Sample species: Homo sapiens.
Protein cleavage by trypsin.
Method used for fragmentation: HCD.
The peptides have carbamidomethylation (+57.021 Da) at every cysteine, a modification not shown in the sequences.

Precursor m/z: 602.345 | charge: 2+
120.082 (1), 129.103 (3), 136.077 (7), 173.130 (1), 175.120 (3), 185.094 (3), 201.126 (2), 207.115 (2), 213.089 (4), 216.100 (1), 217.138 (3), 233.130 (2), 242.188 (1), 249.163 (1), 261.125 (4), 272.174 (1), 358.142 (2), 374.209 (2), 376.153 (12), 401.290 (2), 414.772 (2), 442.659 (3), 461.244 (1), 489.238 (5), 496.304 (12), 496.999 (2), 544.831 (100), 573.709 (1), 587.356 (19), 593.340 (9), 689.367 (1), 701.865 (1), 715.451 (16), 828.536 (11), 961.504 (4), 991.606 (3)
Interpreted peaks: 136.077: Y immonium, 175.120: y1, 185.094: a2, 213.089: b2, 233.130: internal PY-CO, 242.188: internal LK, 261.125: internal PY, 358.142: b3-H2O, 374.209: internal PYL, 376.153: b3, 401.290: y3, 414.772: y7++, 461.244: a4, 489.238: b4, 496.304: y8++, 544.831: y9++, 587.356: y5, 593.340: parent-H2O++, 715.451: y6, 828.536: y7, 991.606: y8
Proposed sequence: DPYLKGELLR
Estimated probability: 99%
Modified residues: none; Chemical formula: C55H90N14O16; Calculated monoisotopic mass: 1202.6659 Da; Cleavages seen: 7 of 9; Taxon: Homo sapiens; Measured neutral mass: 1202.675 Da; Residues whose order the peaks leave open: G6-E7